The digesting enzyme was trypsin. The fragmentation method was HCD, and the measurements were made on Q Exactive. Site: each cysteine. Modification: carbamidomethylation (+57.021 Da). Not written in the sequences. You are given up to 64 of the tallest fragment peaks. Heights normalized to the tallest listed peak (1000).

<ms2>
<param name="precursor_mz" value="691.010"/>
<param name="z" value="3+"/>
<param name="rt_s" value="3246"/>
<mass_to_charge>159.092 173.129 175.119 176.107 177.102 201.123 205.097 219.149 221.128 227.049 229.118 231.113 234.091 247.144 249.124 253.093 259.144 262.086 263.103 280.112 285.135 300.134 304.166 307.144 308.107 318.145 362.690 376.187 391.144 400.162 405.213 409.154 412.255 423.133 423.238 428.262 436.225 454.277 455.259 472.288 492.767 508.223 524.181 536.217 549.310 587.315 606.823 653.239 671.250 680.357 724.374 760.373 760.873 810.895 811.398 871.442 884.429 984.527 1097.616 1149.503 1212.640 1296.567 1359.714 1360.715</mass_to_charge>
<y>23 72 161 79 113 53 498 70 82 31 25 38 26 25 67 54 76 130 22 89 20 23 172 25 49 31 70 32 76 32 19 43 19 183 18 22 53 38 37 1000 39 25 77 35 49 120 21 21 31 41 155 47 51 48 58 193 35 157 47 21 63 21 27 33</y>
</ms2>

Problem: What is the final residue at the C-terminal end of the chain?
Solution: R (arginine).

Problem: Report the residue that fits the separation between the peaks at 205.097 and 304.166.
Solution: Gap: 99.069 | Match: valine (V) | Residue mass: 99.068

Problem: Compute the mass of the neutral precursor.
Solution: 2070.008 Da, obtained as 3 × (m/z − 1.00728).

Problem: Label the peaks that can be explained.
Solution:
173.129 → internal-TV-CO
175.119 → y1
177.102 → a2
201.123 → internal-TV
205.097 → b2
219.149 → internal-VF-CO
221.128 → internal-FT-CO
229.118 → internal-DI
231.113 → internal-FT-H2O
234.091 → internal-TC-CO
247.144 → internal-VF
249.124 → internal-FT
253.093 → internal-HD
262.086 → internal-TC
263.103 → internal-FD
280.112 → internal-CF-CO
285.135 → internal-FH
304.166 → b3
308.107 → internal-CF
362.690 → y6++
376.187 → internal-FDI
391.144 → internal-FTC-H2O
400.162 → internal-FHD
405.213 → internal-GVFT
409.154 → internal-FTC
423.133 → internal-CFD
436.225 → y7++
454.277 → y4-H2O
455.259 → y4-NH3
472.288 → y4
492.767 → y8++
508.223 → internal-VFTC
524.181 → internal-TCFD
536.217 → internal-CFDI
549.310 → y9++
587.315 → y5
606.823 → y10++
680.357 → y11++
724.374 → y6
760.373 → y12++
760.873 → y12++ 13C
810.895 → y13++
811.398 → y13++ 13C
871.442 → y7
884.429 → y14++
984.527 → y8
1097.616 → y9
1212.640 → y10
1359.714 → y11
1360.715 → y11 13C

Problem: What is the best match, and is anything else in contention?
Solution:
1. FGVFTCFDILFHDPTVR (0.99)

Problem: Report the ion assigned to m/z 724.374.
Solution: Ion: y6. m/z: 724.374. Corresponds to the last 6 residues (HDPTVR), charge 1+.

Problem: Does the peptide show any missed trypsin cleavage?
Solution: Missed sites: 0.